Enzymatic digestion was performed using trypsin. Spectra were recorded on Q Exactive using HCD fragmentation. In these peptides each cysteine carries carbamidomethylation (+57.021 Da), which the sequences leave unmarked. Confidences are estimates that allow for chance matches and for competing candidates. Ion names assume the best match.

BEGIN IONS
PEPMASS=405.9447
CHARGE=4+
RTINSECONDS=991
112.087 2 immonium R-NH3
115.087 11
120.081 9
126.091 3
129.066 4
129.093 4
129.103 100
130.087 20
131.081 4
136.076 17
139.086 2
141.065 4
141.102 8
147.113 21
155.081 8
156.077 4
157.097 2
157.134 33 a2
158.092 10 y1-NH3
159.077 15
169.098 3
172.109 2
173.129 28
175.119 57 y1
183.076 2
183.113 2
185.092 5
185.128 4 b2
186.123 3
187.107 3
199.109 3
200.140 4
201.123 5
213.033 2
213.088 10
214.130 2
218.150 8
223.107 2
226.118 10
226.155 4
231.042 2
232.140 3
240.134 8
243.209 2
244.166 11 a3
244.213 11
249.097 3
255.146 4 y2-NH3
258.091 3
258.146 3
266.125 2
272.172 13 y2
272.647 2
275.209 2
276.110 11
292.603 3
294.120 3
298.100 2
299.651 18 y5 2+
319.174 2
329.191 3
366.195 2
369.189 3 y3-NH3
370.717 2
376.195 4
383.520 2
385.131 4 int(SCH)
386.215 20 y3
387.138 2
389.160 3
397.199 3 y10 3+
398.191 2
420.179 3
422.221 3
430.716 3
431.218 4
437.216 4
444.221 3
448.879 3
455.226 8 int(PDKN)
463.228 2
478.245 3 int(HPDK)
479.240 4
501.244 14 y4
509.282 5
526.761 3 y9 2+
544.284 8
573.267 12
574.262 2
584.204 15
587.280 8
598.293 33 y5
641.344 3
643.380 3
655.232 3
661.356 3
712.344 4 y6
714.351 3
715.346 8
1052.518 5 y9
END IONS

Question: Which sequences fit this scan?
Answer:
1) ALSCHPDKNPDNPR | 0.99

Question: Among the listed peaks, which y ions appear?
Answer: y1, y2, y3, y4, y5, y6, y9 and y10.

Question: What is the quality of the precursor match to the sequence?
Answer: The deviation from the calculated m/z of 405.9441 is +1.4 ppm.